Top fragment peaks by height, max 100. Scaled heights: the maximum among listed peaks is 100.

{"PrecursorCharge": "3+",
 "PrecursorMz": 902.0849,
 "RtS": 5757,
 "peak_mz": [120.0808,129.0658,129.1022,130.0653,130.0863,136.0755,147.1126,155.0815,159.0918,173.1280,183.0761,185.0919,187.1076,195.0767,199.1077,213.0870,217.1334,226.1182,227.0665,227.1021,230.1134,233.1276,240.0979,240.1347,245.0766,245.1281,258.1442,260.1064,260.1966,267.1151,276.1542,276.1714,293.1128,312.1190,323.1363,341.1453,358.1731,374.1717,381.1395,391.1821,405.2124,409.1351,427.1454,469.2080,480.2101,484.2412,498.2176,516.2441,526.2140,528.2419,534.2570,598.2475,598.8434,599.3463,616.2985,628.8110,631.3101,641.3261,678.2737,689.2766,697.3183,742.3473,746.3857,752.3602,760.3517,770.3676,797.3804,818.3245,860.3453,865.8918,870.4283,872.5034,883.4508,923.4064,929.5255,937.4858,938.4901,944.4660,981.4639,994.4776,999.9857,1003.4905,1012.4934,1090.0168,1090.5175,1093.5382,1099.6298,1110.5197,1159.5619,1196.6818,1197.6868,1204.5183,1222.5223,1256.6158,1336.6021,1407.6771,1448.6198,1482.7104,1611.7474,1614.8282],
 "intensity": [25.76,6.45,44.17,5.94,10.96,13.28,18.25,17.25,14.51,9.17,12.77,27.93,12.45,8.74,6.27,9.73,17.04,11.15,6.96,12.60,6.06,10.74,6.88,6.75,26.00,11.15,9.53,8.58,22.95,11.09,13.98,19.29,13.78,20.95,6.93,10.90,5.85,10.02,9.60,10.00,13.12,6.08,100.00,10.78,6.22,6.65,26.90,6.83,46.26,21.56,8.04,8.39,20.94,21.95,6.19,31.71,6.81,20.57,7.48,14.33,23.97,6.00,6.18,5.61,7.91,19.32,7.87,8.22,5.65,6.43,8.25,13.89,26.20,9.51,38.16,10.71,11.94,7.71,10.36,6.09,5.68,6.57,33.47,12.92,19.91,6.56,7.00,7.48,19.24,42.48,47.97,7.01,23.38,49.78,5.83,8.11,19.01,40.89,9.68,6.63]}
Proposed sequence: [-17.0265]-QAEDVYEFKEPEPFELELHDEK (confident, 99%)
Formula: C123H174N26O43
Mass error: +3.7 ppm
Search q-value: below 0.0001
Source protein: AT-rich interactive domain-containing protein 4A isoform X2 (LOC113504862, A0A7E5WQX1)
Protein positions: 890-911
Taxon: Trichoplusia ni
Measured neutral mass: 2703.233 Da
Residues whose order the peaks leave open: Q1-A2, P11-E12
Ions assigned:
  120.0808 Imm-F
  129.1022 y1-18
  130.0863 y1-17
  136.0755 Imm-Y
  147.1126 y1
  155.0815 a2
  183.0761 b2
  199.1077 int. EP-28
  217.1334 int. PF-28
  227.0665 int. ED-18
  227.1021 int. EP
  245.0766 int. ED
  245.1281 int. PF
  258.1442 y2-18
  276.1542 y2
  276.1714 int. FK
  293.1128 int. YE
  312.1190 b3
  374.1717 int. EPF
  391.1821 y3
  405.2124 int. EFK
  409.1351 b4-18
  427.1454 b4
  484.2412 int. KEPE
  498.2176 a5
  526.2140 b5
  528.2419 y4
  534.2570 int. EFKE
  616.2985 int. PFELE
  628.8110 y10^2
  641.3261 y5
  689.2766 b6
  752.3602 y6-18
  770.3676 y6
  797.3804 y13-18^2
  818.3245 b7
  870.4283 y14^2
  883.4508 y7
  994.4776 y8-18
  1012.4934 y8
  1090.0168 y17^2
  1090.5175 y17^2+i
  1159.5619 y9
  1204.5183 b10-18
  1222.5223 b10
  1256.6158 y10
  1448.6198 b12
  1482.7104 y12
  1611.7474 y13

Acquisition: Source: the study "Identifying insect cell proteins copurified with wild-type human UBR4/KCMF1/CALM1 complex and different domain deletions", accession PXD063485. Taxonomy: Trichoplusia ni. Recorded for this sample: strain: High Five cells; material: purified recombinant human UBR4/KCMF1/CALM1 complex with copurified insect proteins; extract: HisTrap affinity and size-exclusion purification. Protease used: trypsin. Spectra from Orbitrap Exploris 480, fragmentation method HCD.